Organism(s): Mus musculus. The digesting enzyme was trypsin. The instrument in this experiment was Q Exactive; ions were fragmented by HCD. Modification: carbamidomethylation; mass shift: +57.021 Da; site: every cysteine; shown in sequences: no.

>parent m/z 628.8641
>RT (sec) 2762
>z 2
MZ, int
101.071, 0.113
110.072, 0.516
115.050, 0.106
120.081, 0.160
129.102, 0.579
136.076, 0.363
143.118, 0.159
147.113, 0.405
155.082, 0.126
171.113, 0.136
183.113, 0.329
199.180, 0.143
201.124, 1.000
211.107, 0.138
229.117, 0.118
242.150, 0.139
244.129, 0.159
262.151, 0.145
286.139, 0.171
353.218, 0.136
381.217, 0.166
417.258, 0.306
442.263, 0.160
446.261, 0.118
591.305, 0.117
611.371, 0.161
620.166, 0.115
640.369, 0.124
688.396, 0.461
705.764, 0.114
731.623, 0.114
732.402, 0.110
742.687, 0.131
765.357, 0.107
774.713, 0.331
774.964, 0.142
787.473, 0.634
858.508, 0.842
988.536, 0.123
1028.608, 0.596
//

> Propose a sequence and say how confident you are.
#1 EVGLAVK[GG]DLAK 0.99

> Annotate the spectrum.
147.113 -> y1, 446.261 -> y4, 688.396 -> y5, 787.473 -> y6, 858.508 -> y7, 1028.608 -> y9, 229.117 -> b2, 286.139 -> b3, 129.102 -> y1-H2O, 211.107 -> b2-H2O, 381.217 -> b4-H2O, 201.124 -> a2, 143.118 -> int GL-CO, 171.113 -> int GL, 242.150 -> int GLA

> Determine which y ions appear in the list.
y1, y4, y5, y6, y7 and y9.

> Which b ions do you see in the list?
b2 and b3.